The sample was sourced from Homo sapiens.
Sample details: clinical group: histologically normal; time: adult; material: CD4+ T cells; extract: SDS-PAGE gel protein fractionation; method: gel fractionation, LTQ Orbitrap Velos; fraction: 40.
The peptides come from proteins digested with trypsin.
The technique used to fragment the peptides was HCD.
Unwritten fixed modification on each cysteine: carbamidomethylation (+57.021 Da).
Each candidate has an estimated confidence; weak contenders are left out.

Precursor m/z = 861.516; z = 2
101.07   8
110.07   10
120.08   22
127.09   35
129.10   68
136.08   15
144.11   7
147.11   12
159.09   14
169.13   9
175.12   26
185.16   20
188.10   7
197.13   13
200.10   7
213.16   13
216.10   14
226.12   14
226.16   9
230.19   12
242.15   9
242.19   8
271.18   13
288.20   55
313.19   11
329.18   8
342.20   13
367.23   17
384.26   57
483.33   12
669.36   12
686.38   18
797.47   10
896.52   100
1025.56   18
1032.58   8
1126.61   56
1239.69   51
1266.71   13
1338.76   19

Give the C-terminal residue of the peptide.
Arginine [R].

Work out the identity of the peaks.
175.12: y1
288.20: y2
686.38: y6
896.52: y8
1025.56: y9
1126.61: y10
1239.69: y11
1338.76: y12
384.26: b3
483.33: b4
271.18: y2-17
669.36: y6-17
367.23: b3-17
169.13: int. PV-28
185.16: int. VI-28
197.13: int. PV
213.16: int. VI
242.19: int. IK

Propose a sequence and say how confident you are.
#1 [Carbamyl]-VIKVITEPIPVSDLR (98%)